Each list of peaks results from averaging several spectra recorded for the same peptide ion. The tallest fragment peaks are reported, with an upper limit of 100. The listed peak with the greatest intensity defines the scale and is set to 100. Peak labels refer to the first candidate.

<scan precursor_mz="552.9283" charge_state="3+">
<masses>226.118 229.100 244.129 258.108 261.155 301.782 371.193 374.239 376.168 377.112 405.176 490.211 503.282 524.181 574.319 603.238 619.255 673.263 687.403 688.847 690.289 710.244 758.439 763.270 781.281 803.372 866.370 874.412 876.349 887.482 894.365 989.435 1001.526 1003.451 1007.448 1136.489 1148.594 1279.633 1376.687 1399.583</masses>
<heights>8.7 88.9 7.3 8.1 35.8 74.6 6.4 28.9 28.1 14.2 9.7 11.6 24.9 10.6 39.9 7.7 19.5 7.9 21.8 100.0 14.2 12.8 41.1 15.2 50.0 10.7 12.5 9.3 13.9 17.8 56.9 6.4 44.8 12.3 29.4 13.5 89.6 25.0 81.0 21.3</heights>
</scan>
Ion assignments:
int(PM)	229.100
y2-17	244.129
y2	261.155
y3	374.239
int(PMF)	376.168
int(PMFN)	490.211
y4	503.282
y5	574.319
int(PMFNE)	619.255
y6	687.403
y12(2+)	688.847
int(PMFNEA)	690.289
y7	758.439
y8	887.482
y9	1001.526
b10-18	1136.489
y10	1148.594
y11	1279.633
y12	1376.687
Possible sequences:
- T(ph)VPMFNEALAELNK [firm]
Elemental formula: C70H114N17O25PS
Calculated mass: 1655.7630 Da
Matched intensity: 65%
Protein: Small ribosomal subunit protein uS2 (rpsB, P0A7V0)
Location: 46-59
Residues the ladder does not order: T1-V2, N13-K14

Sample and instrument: Taxon: Escherichia coli. For these spectra the fragmentation method was HCD.